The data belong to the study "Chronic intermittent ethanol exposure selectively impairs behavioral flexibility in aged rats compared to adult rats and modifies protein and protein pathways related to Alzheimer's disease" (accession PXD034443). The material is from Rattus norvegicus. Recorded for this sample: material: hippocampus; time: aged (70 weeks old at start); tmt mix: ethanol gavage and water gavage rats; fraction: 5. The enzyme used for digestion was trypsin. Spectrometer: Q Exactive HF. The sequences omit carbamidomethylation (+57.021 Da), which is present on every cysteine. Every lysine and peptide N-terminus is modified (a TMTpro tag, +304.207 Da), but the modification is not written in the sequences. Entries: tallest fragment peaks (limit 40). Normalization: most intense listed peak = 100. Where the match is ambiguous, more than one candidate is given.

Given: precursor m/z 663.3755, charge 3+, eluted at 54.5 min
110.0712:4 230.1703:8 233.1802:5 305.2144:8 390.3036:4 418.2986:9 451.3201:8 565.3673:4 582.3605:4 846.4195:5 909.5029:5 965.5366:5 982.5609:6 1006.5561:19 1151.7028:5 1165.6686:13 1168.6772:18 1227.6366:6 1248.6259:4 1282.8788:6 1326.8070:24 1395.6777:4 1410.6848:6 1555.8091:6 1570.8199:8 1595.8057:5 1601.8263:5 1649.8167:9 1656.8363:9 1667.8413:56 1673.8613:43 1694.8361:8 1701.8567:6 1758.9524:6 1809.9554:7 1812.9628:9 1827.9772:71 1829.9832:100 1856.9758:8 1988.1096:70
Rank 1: LFSSSRPPTEMK 90%
PTMs: only the fixed ones
Formula: C76[13C]14H148N18[15N]4O25S
Monoisotopic mass: 1987.1058 Da
Precursor mass error: -0.6 ppm
Explained intensity: 25%
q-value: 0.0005
Measured neutral mass: 1987.105 Da
Interpreted peaks:
cleaved tag: 305.2144
a1: 390.3036
b1: 418.2986
y1: 451.3201
b2: 565.3673
y2: 582.3605
y5: 909.5029
b6-NH3: 965.5366
b6: 982.5609
y6: 1006.5561
y11: 1570.8199
prec: 1988.1096